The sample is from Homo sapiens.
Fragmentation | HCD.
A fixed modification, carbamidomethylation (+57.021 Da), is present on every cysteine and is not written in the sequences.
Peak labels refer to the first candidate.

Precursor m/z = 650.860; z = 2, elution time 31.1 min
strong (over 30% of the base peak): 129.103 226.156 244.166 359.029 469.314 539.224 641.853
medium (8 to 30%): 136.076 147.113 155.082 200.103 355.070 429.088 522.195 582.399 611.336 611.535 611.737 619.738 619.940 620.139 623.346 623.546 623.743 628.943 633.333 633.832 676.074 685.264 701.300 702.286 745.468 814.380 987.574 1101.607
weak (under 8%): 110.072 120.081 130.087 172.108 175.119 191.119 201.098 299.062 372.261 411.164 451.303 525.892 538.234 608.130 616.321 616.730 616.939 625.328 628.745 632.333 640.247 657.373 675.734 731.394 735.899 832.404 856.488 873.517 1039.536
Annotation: y1 = 147.113; y2 = 244.166; y3 = 372.261; y4 = 469.314; y5 = 582.399; y6 = 745.468; y7 = 873.517; y8 = 987.574; y9 = 1101.607; b2 = 200.103; b7 = 832.404; y1-18 = 129.103; y1-17 = 130.087; y2-18 = 226.156; y4-18 = 451.303; y7-17 = 856.488; b4-17 = 411.164; b5-18 = 538.234; b5-17 = 539.224; b6-18 = 701.300; b6-17 = 702.286; b7-18 = 814.380; b9-18 = 1039.536; a2 = 172.108; parent-18^2 = 641.853; Y immonium = 136.076
Peptide call: QANNQYIPKPK - 99%
Molecular formula: C58H93N17O17 | Calculated monoisotopic mass: 1299.6935 Da | Bonds covered: 9 of 10 | Protein: UDP-glucuronic acid decarboxylase 1 (UXS1, Q8NBZ7)